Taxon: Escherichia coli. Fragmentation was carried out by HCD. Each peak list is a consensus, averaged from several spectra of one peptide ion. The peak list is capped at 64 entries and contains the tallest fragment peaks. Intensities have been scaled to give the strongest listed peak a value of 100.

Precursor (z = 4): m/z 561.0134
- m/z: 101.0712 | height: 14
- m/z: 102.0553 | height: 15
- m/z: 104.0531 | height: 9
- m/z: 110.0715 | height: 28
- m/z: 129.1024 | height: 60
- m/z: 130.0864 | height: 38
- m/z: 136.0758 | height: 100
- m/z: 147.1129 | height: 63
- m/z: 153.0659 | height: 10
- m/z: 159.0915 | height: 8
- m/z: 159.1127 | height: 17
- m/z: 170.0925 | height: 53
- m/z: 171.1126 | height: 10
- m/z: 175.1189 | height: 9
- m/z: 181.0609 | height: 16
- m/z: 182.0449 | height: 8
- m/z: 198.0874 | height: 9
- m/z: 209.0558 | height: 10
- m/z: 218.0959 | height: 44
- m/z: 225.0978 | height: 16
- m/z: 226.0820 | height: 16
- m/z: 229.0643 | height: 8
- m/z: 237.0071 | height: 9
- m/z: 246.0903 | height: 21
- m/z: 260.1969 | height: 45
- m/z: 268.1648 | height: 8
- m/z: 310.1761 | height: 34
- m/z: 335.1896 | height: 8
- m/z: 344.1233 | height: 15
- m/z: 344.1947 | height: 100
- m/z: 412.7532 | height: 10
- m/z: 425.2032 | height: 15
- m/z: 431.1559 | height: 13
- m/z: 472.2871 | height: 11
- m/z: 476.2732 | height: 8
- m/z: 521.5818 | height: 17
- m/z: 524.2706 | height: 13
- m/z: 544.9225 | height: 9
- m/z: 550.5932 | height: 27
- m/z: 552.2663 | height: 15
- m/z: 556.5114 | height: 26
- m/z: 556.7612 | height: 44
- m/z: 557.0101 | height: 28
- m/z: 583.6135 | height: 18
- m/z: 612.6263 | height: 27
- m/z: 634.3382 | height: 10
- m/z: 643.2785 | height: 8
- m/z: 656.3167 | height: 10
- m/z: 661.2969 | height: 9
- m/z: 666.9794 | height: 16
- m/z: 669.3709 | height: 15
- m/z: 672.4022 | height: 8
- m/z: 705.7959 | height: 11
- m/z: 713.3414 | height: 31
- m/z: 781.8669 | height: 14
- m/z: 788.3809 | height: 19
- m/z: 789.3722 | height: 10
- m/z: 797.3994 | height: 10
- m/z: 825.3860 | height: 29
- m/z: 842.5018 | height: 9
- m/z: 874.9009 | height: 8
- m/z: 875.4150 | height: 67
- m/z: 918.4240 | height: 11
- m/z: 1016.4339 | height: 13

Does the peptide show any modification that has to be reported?
Modifications to report: none.

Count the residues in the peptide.
Number of residues: 19.

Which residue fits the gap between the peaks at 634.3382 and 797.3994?
The separation is 163.0612, consistent with tyrosine (Y) at residue mass 163.0633.

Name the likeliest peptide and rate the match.
QNYSVSHNGRWDYGTSELK
Estimated confidence: 0.99
Not ruled out: none close

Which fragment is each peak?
{"a1": 101.0712, "Imm-E": 102.0553, "Imm-H": 110.0715, "y1-H2O": 129.1024, "y1-NH3": 130.0864, "Imm-Y": 136.0758, "y1": 147.1129, "Imm-W": 159.0915, "b2-H2O": 225.0978, "b2-NH3": 226.0820, "y2": 260.1969, "y4": 476.2732, "y13+++": 521.5818, "y14+++": 550.5932, "parent-H2O++++": 556.5114, "parent-NH3++++": 556.7612, "parent-NH3++++ isotope": 557.0101, "y15+++": 583.6135, "y16+++": 612.6263, "y6": 634.3382, "y11++": 656.3167, "y17+++": 666.9794, "y12++": 713.3414, "y13++": 781.8669, "y7": 797.3994, "y14++": 825.3860, "y16++": 918.4240}

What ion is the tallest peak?
m/z: 136.0758 | Ion: Imm-Y | Description: the immonium ion of tyrosine

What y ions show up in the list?
y1, y2, y4, y6, y7, y11, y12, y13, y14, y15, y16 and y17.